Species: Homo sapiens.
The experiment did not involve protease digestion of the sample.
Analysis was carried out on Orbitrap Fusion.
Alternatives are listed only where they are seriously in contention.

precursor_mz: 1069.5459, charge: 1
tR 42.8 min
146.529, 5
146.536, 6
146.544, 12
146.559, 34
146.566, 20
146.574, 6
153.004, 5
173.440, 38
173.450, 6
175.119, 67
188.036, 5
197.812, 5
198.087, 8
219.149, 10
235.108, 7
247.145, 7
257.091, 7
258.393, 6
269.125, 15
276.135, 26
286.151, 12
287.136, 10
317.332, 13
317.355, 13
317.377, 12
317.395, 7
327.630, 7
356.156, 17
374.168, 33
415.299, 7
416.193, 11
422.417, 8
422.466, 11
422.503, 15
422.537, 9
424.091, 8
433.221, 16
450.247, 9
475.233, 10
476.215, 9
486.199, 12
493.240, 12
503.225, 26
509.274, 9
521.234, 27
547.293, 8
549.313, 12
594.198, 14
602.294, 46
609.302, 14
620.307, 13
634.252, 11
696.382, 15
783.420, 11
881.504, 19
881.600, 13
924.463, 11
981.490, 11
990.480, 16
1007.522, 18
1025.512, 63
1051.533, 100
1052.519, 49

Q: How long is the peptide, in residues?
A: Length: 9 residues.

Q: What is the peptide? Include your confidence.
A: GTQSFVFQR
Certainty: very high

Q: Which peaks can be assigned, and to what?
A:
- precursor-H2O, 1051.533
- y1, 175.119
- precursor-NH3, 1052.519
- b6-H2O, 602.294
- b4, 374.168
- b5, 521.234
- b5-H2O, 503.225
- FQ internal, 276.135
- b4-H2O, 356.156
- y5, 696.382
- b6, 620.307
- y4, 549.313
- a5, 493.240
- y6, 783.420
- b3, 287.136
- FV-CO internal, 219.149
- y3, 450.247
- FV internal, 247.145
- SF internal, 235.108

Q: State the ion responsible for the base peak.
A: At m/z 1051.533 the ion is precursor-H2O, which denotes the whole peptide after loss of water.